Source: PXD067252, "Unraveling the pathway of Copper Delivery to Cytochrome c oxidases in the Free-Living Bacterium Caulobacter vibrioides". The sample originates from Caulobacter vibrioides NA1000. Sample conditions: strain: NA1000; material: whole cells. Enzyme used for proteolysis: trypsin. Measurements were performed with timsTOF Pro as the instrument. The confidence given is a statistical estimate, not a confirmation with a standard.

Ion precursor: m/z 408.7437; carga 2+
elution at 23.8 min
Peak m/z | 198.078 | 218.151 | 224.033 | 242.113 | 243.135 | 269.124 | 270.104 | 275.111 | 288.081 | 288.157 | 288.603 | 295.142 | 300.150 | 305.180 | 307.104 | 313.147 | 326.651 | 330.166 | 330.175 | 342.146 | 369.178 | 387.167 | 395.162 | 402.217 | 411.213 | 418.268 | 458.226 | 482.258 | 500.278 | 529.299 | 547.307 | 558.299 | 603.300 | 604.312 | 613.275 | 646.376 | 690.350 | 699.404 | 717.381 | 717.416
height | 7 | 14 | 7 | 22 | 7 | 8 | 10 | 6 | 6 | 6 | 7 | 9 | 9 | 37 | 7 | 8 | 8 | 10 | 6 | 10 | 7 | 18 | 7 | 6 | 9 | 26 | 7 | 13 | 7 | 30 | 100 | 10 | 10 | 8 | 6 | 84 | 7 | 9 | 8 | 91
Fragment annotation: 547.31 -> y5 | 717.42 -> y7 | 646.38 -> y6 | 305.18 -> y3 | 529.30 -> y5-H2O | 418.27 -> y4 | 218.15 -> y2 | 330.17 -> int(ELS) | 699.40 -> y7-H2O | 243.14 -> int(EL) | 288.16 -> y3-NH3
Sequence: VAVELSAK 99%
Modifications: none
Monoisotopic mass: 815.4753 Da
Mass error: -3.0 ppm
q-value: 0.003
Protein match: ATP-dependent clp protease ATP-binding subunit ClpA (clpA, A0A0H3C9D6)
Location: 392-399
Protein's organism: Caulobacter vibrioides
Observed mass: 815.473 Da
Stretches of unproven order: A7-K8